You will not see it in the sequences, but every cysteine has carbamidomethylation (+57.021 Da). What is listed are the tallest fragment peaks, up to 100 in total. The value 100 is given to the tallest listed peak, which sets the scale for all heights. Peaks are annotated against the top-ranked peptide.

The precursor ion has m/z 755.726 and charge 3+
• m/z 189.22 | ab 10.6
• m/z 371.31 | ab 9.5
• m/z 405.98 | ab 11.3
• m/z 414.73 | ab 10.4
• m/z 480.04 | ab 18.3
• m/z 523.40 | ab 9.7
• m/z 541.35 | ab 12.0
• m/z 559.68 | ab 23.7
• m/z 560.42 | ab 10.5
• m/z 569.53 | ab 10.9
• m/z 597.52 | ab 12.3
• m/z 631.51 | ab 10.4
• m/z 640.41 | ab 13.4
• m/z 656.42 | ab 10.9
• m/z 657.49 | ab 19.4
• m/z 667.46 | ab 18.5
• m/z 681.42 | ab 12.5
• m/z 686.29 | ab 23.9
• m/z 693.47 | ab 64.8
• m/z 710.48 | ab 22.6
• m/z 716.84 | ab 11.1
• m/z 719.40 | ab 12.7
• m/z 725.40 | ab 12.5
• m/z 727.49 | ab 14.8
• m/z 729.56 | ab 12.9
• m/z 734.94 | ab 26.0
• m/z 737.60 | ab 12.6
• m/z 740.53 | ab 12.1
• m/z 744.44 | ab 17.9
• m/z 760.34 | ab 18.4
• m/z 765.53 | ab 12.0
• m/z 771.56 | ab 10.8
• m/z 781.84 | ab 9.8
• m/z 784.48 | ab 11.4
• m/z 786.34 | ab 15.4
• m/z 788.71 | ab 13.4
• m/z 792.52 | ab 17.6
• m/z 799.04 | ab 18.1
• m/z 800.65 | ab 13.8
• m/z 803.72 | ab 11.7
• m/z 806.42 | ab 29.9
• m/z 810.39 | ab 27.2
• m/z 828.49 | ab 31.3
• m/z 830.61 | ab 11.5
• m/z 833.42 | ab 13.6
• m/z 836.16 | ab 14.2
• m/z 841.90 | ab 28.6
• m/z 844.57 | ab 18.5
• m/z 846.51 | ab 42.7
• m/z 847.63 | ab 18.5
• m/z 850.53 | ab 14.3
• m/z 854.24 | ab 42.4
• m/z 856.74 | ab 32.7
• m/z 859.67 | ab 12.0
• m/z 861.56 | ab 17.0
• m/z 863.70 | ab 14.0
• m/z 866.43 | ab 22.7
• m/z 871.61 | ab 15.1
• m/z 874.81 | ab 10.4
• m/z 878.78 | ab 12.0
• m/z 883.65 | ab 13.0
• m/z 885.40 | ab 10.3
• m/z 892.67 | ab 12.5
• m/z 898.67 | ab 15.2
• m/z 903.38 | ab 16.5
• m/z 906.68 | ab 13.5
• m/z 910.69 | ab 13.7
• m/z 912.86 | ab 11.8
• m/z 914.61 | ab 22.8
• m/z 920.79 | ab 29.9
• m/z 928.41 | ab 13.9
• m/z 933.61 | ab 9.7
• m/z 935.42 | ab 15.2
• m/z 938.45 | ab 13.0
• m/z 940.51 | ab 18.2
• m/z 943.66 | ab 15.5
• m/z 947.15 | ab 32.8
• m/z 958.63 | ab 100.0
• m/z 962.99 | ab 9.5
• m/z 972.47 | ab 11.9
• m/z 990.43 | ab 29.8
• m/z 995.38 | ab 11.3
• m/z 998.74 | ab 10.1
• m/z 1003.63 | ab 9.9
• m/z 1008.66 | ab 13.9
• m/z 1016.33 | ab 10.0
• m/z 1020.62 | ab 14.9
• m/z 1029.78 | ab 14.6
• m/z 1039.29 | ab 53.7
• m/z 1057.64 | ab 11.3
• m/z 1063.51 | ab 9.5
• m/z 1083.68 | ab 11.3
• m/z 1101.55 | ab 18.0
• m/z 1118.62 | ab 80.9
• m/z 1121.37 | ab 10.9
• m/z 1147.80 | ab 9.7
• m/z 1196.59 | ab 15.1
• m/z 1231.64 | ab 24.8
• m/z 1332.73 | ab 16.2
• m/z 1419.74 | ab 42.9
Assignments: 958.63 [y9], 1118.62 [y10], 693.47 [y20+++], 1039.29 [y20++], 1419.74 [y13], 846.51 [b9], 854.24 [y16++], 947.15 [y18++], 828.49 [b9-H2O], 810.39 [y15++], 1231.64 [y11], 710.48 [y13++], 847.63 [b9 iso1], 844.57 [y8-NH3], 760.34 [y7 or y14++], 861.56 [y8], 1332.73 [y12], 541.35 [b6-H2O], 189.22 [b2], 631.51 [y6], 874.81 [b17++], 933.61 [b10]
Peptide call: STPSSVSTVSTICPTELKAATK (99%)
Modified residues: only the fixed ones | Elemental formula: C95H165N25O36S | Monoisotopic mass: 2264.1570 Da | Matched intensity: 38% | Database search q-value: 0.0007 | Protein: PDZ and LIM domain protein 3 (PDLIM3, A0A6J0UD35) | Location: 148-169 | Order taken from the database: S1-T2, P3-S4, S5-V6, T8-V9, T15-E16, K18-K22

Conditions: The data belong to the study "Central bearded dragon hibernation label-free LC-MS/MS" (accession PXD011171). The sample was sourced from Pogona vitticeps. The study profiles transcriptome and proteome changes across the hibernation season in a reptile, the central bearded dragon. Brain, heart and skeletal muscle were taken from three male animals per time point; proteomics compared late hibernation with 2 months post-arousal using label-free quantification. The enzyme used for digestion was trypsin. What were the spectra measured on? Orbitrap Fusion Lumos. Fragments were measured at unit resolution, so match them within 0.5 m/z.